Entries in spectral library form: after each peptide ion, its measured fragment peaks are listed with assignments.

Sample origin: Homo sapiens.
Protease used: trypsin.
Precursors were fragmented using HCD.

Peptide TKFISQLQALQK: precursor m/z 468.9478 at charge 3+
101.072	369	Imm-Q
102.056	220	?
105.067	71	?
110.072	482	?
120.082	826	Imm-F
129.067	83	?
129.103	999	y1-H2O
130.087	219	y1-NH3
133.044	83	?
133.129	107	?
136.077	334	?
137.117	143	?
147.114	330	y1
155.128	72	?
157.135	142	internal AL-CO
159.093	175	?
181.062	70	?
185.129	129	internal AL
185.166	114	?
186.125	72	?
187.072	64	?
187.109	66	?
199.073	67	?
199.109	74	?
201.125	174	internal IS
212.142	63	b2-H2O
216.099	175	internal SQ
217.136	65	?
225.125	73	?
230.151	228	b2
233.166	251	internal FI-CO
240.135	105	?
242.152	190	internal QL
254.152	72	?
257.126	143	?
257.162	161	y2-H2O
258.146	255	y2-NH3
261.162	109	internal FI
275.173	268	y2
282.146	90	?
294.183	67	y5++
300.157	71	?
307.144	72	?
313.189	215	internal LQA
328.201	95	?
377.220	166	b3
388.258	182	y3
417.256	113	?
446.243	93	?
459.296	591	y4
490.305	222	b4
541.252	66	?
557.274	72	?
569.344	165	?
570.330	558	y5-NH3
574.299	80	?
577.334	68	b5
587.354	500	y5
594.362	65	?
688.351	68	?
700.439	394	y6
705.398	272	b6
748.392	142	?
818.482	66	b7
Certainty: near certain, 99%

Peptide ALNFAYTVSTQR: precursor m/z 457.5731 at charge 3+
120.081	64	Imm-F
136.076	145	Imm-Y
143.081	19	?
157.134	371	a2
173.129	64	internal TV-CO
175.119	71	y1
183.113	23	internal TV-H2O
185.129	125	b2
201.124	25	internal TV
212.103	22	?
214.119	23	?
228.135	79	internal LN
234.124	132	internal NF-CO
245.092	20	?
247.109	19	?
262.119	139	internal NF
285.157	20	?
286.151	32	y2-NH3
299.172	37	b3
303.178	70	y2
313.225	23	?
316.128	25	?
333.156	128	internal NFA
350.983	30	?
356.194	26	?
387.165	31	?
401.220	25	?
404.229	139	y3
418.247	20	a4
427.231	20	?
428.264	90	?
431.267	21	?
446.239	39	b4
455.236	119	?
472.258	30	?
473.249	40	y4-H2O
474.234	32	y4-NH3
491.258	999	y4
500.249	38	b5-NH3
502.300	41	?
517.278	60	b5
550.232	20	?
554.307	26	?
567.282	19	?
573.337	52	?
575.331	134	?
583.290	32	?
590.326	231	y5
600.314	35	?
635.322	21	?
644.374	37	?
663.315	34	b6-NH3
673.360	19	y6-H2O
680.339	33	b6
688.414	58	?
691.375	114	y6
746.352	59	?
763.378	55	b7-H2O
764.367	66	b7-NH3
781.387	27	b7
836.426	73	y7-H2O
854.441	50	y7
907.465	73	y8-H2O
925.476	38	y8
Certainty: near certain, 99%

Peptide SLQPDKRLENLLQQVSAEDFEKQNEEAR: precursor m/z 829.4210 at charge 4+
101.072	675	Imm-Q
102.056	109	Imm-E
110.072	96	?
120.081	292	Imm-F
129.066	72	?
129.103	482	?
130.065	156	?
136.076	166	?
143.118	144	?
147.113	60	?
155.118	59	?
159.077	58	internal SA
159.092	84	?
171.113	66	?
173.129	999	a2
175.119	241	y1
183.113	91	b2-H2O
200.140	255	internal NL-CO
201.087	69	internal AE
201.124	347	b2
228.134	103	internal NL
233.129	89	?
239.115	58	?
240.098	92	?
240.135	119	?
242.150	118	internal LQ
246.156	265	y2
257.125	73	internal QQ
261.124	112	?
329.182	90	b3
356.192	67	internal QQV
359.240	113	?
375.201	86	y3
437.722	76	y7++
504.243	64	y4
539.293	60	?
575.779	75	y9++
588.300	137	?
604.346	68	?
618.284	217	y5
659.871	65	?
668.379	72	?
722.368	90	?
728.329	60	y6-H2O
729.321	93	y6-NH3
746.342	277	y6
776.843	141	y13++
815.406	65	?
826.375	81	y14++
826.886	95	?
874.438	229	y7
881.895	67	y15-NH3++
888.937	74	?
925.480	66	y23+++
945.934	81	y16-NH3++
966.528	99	?
996.498	199	?
1003.481	115	y8
1079.624	87	?
1150.547	107	y9
1265.581	98	y10
1266.557	58	?
1394.618	61	y11
1552.690	116	y13
Certainty: near certain, 99%